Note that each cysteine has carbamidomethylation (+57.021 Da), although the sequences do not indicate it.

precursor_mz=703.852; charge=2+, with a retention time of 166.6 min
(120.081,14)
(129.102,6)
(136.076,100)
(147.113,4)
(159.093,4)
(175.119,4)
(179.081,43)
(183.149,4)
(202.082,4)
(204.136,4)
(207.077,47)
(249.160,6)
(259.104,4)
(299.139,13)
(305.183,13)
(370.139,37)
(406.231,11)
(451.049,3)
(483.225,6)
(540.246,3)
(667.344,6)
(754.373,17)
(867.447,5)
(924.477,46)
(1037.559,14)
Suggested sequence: (carb)-YYLGLSNFTTGK
Estimated probability: 85%
Alternatives: none of these - 15%
Formula: C65H95N15O20; Theoretical neutral mass: 1405.6878 Da; Cleavages seen: 10 of 11; Observed mass: 1405.689 Da; Residues the ladder does not order: N7-F8
Fragment matches: 120.081 imm. F | 129.102 y1-H2O | 136.076 imm. Y | 147.113 y1 | 179.081 a1 | 202.082 internal SN | 204.136 y2 | 207.077 b1 | 305.183 y3 | 370.139 b2 | 406.231 y4 | 483.225 b3 | 540.246 b4 | 667.344 y6 | 754.373 y7 | 867.447 y8 | 924.477 y9 | 1037.559 y10

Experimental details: Proteins were cut into peptides with trypsin. Instrument for these spectra: Q Exactive.